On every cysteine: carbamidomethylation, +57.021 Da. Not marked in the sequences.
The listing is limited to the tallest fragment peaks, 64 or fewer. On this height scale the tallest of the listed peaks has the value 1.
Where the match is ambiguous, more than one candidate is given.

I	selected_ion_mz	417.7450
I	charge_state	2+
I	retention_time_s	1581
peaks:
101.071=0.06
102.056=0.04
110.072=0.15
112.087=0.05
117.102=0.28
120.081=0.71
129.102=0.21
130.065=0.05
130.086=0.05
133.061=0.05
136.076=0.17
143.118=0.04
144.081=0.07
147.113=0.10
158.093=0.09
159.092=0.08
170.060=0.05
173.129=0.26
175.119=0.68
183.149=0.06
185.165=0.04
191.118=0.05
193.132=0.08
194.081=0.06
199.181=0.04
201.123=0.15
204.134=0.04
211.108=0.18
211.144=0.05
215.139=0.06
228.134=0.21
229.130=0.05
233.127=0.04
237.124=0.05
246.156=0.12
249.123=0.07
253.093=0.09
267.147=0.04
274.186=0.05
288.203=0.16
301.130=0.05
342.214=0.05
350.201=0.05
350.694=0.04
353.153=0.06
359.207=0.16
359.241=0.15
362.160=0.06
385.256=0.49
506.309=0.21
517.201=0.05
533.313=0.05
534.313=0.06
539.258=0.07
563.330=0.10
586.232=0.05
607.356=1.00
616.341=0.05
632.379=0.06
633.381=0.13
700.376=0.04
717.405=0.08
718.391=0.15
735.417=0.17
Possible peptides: {"VQTFLAR": 0.99}
Mods: none | Intensity explained: 51% | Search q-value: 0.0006 | Taxon: Mycobacterium tuberculosis | Neutral mass: 833.475 Da | Order not shown by the fragments: none
Peak assignments: imm Q = 101.071, imm R-NH3 = 112.087, imm F = 120.081, y1-NH3 = 158.093, y1 = 175.119, b2-NH3 = 211.108, b2 = 228.134, y2-NH3 = 229.130, y2 = 246.156, internal TF = 249.123, y3-NH3 = 342.214, y6-H2O++ = 359.207, y3 = 359.241, y4 = 506.309, y5 = 607.356, y6-H2O = 717.405, y6-NH3 = 718.391, y6 = 735.417

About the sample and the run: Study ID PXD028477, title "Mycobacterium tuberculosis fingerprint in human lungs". The study's record names Homo sapiens and Mycobacterium tuberculosis H37Rv. Proof-of-concept study testing whether pulmonary tuberculosis can be diagnosed from exhaled breath condensate (EBC) by detecting Mycobacterium tuberculosis lipids, lipoarabinomannan and proteins. Label-free proteomics compared individual EBCs from smear-positive adult TB patients and culture- or smear-positive children with healthy adults, healthy children and adults with bacterial pneumonia, and followed some children during anti-TB treatment. Sample details: material: exhaled breath condensate; extract: total protein, trypsin digest. Digestion was done with trypsin. Instrument for these spectra: Q Exactive HF-X.